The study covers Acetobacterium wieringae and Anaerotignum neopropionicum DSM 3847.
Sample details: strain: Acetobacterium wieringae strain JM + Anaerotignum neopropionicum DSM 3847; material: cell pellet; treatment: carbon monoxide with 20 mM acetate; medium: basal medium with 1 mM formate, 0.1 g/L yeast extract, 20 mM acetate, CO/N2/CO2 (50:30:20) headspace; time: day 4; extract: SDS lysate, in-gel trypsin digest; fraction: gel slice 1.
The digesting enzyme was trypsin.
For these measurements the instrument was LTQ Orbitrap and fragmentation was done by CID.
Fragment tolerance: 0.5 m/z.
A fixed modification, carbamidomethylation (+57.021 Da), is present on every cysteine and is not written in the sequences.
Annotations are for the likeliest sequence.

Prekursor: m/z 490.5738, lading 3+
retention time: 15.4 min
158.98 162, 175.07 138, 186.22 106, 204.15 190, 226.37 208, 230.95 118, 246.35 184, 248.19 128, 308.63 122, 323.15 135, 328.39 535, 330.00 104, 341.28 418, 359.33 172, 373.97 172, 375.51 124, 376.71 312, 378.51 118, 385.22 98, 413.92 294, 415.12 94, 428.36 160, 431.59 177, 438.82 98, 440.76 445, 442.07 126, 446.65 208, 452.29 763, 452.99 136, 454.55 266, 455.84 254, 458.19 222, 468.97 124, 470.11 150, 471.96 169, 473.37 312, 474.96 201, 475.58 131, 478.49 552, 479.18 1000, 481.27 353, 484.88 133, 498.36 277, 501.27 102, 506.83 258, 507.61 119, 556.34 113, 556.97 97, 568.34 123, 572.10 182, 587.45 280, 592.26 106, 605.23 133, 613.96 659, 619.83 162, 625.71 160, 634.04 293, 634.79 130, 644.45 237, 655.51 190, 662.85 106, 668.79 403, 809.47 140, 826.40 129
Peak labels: 204.15 is y2 +GK, 341.28 is y3 +H, 454.55 is y4 +I, 568.34 is y5 +N, 655.51 is y6 +S, 328.39 is y6^2, 385.22 is y7^2 +N, 826.40 is y8 +G, 413.92 is y8^2, 506.83 is y9^2 +W, 613.96 is y11^2 +DV, 359.33 is b3 +DKD, 458.19 is b4 +V, 644.45 is b5 +W, 634.04 is b11^2, 186.22 is y2-H2O, 556.34 is y10^2 or b10-H2O^2, 484.88 is p-H2O^3
Assignment: DKDVWGNSNIHGK (0.90)
Calculated monoisotopic mass: 1468.7059 Da
Mass error: -4.3 ppm
Share of listed intensity explained: 31%
Bonds covered: 10 of 12